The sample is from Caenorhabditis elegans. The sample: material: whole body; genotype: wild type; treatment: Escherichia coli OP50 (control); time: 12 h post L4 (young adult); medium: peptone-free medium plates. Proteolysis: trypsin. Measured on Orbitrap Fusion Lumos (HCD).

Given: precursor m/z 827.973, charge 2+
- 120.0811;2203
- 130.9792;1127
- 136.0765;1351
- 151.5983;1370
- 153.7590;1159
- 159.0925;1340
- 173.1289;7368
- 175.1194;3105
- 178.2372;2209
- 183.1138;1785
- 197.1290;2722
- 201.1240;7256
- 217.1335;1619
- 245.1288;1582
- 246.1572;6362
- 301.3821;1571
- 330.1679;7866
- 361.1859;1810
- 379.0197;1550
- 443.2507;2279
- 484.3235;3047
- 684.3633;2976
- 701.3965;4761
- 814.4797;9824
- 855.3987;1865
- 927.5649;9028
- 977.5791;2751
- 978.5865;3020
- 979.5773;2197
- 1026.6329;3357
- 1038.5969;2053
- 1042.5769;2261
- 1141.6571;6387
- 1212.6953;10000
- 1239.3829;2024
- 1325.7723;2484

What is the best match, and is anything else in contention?
1. TVEIADVIIQVLDAR: confident

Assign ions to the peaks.
173.1289 = a2, 175.1194 = y1, 183.1138 = b2-H2O, 201.1240 = b2, 246.1572 = y2, 330.1679 = b3, 361.1859 = y3, 443.2507 = b4, 684.3633 = y6-NH3, 701.3965 = y6, 814.4797 = y7, 927.5649 = y8, 1026.6329 = y9, 1141.6571 = y10, 1212.6953 = y11, 1325.7723 = y12

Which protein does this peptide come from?
Guanine nucleotide-binding protein-like 3 homolog (nst-1, Q21086), residues 144 to 158.